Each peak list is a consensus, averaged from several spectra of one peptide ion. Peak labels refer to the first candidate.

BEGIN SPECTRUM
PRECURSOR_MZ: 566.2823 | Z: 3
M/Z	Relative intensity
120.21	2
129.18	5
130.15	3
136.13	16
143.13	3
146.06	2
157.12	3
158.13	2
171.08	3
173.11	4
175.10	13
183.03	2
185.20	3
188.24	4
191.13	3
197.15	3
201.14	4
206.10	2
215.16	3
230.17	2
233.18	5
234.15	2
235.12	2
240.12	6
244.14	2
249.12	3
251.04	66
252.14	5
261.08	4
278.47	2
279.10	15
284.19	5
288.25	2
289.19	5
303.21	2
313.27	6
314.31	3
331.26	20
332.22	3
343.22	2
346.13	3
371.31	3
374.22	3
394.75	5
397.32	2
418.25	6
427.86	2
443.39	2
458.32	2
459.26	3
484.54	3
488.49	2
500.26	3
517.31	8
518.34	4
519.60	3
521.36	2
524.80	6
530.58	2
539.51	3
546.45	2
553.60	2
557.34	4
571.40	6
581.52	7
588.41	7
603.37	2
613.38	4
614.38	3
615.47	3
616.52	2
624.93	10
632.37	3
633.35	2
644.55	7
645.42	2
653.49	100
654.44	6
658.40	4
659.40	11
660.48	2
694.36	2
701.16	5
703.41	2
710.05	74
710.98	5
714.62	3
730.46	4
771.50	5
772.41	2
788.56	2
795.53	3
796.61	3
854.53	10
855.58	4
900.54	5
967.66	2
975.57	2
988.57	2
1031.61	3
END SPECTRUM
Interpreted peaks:
y1	175.10
y2	331.26
y6	788.56
y10^2	624.93
y11^2	653.49
y12^2	710.05
b2	279.10
a2	251.04
Imm-Y	136.13
Matches: {"DYIGSIMELTQDRR": 0.99}
Theoretical neutral mass: 1695.8250 Da | Share of listed intensity explained: 50% | Cleavages seen: 6 of 13

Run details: The specimen is from Zea mays. Fragmentation was carried out by HCD. Fragment tolerance: 0.5 m/z.